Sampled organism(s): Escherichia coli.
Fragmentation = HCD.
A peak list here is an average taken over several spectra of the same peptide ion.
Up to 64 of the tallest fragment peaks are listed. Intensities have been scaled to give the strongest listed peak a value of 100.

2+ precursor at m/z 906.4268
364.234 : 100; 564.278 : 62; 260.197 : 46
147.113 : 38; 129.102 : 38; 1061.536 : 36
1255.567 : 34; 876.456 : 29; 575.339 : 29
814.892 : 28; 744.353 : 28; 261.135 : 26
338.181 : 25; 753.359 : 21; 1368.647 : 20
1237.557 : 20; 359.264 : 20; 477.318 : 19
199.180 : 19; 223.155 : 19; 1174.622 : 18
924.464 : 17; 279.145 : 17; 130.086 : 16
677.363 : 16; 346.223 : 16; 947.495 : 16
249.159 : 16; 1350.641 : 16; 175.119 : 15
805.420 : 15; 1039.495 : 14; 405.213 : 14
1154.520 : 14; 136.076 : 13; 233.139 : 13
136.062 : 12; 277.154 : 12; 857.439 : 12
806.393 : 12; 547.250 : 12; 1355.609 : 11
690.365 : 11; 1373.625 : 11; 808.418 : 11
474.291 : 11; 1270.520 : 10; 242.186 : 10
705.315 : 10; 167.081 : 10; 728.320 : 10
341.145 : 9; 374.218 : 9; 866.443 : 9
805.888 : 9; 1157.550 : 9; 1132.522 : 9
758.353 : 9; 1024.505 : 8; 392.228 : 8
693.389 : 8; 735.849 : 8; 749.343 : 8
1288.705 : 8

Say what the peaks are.
147.113 is y1+ +K | 260.197 is y2+ +L | 359.264 is y3+ +V | 474.291 is y4+ +D | 575.339 is y5+ +T | 690.365 is y6+ +D | 924.464 is y8+ +SF | 1039.495 is y9+ +D | 1154.520 is y10+ +D | 364.234 is b3+ +IIH | 477.318 is b4+ +L | 129.102 is y1-H2O+ | 130.086 is y1-NH3+ | 242.186 is y2-H2O+ | 1350.641 is y12-H3PO4+ | 744.353 is y13-H3PO4++ | 346.223 is b3-H2O+ | 1024.505 is b9-H3PO4+ | 1355.609 is b12-H3PO4+ | 199.180 is a2+ | 857.439 is precursor-H3PO4++

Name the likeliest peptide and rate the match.
IIHLT(ph)DDSFDTDVLK - 90%; IIHLTDDS(ph)FDTDVLK - 5%

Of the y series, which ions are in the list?
y1, y2, y3, y4, y5, y6, y8, y9 and y10.

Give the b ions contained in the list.
b3 and b4.

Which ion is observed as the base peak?
m/z 364.234: b3+, the first 3 residues (IIH), charge 1+.

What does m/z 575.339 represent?
For m/z 575.339, the assignment is y5+: the last 5 residues (TDVLK), charge 1+.